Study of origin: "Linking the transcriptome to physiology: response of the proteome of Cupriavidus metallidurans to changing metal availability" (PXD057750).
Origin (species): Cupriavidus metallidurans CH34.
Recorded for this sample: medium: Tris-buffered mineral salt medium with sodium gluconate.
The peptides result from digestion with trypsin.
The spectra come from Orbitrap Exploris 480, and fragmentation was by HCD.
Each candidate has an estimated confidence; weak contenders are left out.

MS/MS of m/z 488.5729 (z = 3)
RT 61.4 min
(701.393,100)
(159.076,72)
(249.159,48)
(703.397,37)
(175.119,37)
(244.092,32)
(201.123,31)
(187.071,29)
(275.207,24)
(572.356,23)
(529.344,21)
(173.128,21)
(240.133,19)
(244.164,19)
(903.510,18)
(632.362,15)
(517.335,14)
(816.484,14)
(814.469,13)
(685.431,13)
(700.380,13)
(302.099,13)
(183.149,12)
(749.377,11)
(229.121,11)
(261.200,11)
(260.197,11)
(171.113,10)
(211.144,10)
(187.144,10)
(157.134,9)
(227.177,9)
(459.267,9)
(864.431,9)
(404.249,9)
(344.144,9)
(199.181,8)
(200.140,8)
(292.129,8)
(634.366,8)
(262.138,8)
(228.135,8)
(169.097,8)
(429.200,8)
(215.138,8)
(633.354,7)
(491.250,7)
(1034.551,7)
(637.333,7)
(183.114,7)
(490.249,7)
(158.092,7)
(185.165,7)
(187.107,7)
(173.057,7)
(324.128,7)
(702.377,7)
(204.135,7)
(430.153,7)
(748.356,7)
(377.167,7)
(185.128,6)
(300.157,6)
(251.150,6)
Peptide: N[Deamidated]ADQMSLADIEKK (0.95)
Chemical formula: C60H102N16O24S
Calculated mass: 1462.6974 Da
Explained intensity: 28%
Cleavages seen: 10 of 12
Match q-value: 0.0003
Taxon: Cupriavidus metallidurans
Matched peaks: {"a2+": 159.076, "b2+": 187.071, "y2+": 275.207, "LAD internal": 300.157, "b3+": 302.099, "y3+": 404.249, "ADIE internal": 429.200, "b4+": 430.153, "y4+": 517.335, "y5+": 632.362, "y6+": 703.397, "y7+": 816.484, "y8+": 903.510, "y9+": 1034.551}